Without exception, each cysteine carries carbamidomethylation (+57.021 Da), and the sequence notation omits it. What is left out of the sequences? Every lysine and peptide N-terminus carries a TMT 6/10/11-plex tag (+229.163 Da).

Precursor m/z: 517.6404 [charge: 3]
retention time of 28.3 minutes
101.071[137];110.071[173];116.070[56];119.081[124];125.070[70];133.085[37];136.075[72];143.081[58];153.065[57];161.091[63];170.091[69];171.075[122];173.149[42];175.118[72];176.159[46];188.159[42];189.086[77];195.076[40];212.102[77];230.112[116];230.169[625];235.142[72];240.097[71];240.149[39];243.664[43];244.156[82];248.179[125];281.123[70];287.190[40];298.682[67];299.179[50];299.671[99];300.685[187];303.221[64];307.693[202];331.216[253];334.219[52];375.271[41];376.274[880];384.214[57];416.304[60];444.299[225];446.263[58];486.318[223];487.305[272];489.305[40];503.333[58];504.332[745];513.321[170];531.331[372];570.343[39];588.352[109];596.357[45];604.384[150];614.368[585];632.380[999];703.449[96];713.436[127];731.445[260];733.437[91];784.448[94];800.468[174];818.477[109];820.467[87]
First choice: TLSTVSTQQK
Match probability: 50%
Close rivals: TLSTVSQTQK [45%]
Explained peaks (best match):
- b4, 632.380
- y1, 376.274
- y2, 504.332
- intact tag, 230.169
- b4-H2O, 614.368
- b3, 531.331
- y2-NH3, 487.305
- b5, 731.445
- b1, 331.216
- b2, 444.299
- y2-H2O, 486.318
- b6-H2O, 800.468
- b3-H2O, 513.321
- a4, 604.384
- imm. Q, 101.071
- b5-H2O, 713.436
- internal ST-H2O, 171.075
- internal TQ, 230.112
- b6, 818.477
- a5, 703.449
- y4, 733.437
- y5, 820.467
- y2-NH3^2, 244.156
- internal ST, 189.086
- internal TQ-H2O, 212.102
- a1, 303.221
- internal ST-CO, 161.091
- a2, 416.304
- a3, 503.333

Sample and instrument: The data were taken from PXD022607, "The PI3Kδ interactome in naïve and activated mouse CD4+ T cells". The sample derives from Mus musculus. The sample: material: CD4+ T cell blasts; extract: streptavidin affinity purification; mixed: p110δ-AviTag vs control pull-down, unstimulated vs TCR-stimulated. Cleaved with trypsin. Run on Q Exactive Plus, fragmented with HCD.